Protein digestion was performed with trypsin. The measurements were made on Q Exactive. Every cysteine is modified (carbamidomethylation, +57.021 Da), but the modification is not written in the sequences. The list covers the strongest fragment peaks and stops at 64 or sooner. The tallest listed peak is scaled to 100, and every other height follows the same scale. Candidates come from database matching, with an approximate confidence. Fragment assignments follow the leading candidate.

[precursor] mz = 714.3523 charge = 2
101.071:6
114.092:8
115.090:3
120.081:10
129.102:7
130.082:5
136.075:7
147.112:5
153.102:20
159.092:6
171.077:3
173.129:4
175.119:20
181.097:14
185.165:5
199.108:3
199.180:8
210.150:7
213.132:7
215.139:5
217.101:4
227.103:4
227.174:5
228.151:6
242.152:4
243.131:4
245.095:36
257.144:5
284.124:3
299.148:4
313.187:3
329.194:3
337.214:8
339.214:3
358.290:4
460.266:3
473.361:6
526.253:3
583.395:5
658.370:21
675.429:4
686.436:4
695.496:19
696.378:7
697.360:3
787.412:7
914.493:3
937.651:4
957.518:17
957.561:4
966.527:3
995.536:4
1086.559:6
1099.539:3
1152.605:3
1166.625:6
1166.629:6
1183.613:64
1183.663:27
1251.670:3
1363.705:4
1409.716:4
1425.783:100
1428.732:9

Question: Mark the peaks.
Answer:
y10	1183.613
b2	245.095
y5	658.370
y1	175.119
y8	957.518
b2-CH4SO	181.097
y6	787.412
y9	1086.559
a2	217.101
PEG internal	284.124
PEGLE internal	526.253

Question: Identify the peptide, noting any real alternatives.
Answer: PM(+15.99)PEGLEPLCLR, 98%

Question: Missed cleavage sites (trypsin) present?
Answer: No.

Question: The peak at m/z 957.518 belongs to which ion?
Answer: Peak m/z 957.518 -> y8: the last 8 residues (GLEPLCLR), charge 1+.

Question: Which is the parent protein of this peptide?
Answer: Helicase ATP-binding domain-containing protein (LOC112282469, A0A2K1KLE9, Physcomitrium patens), residues 220 to 231.

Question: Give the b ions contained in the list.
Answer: b2.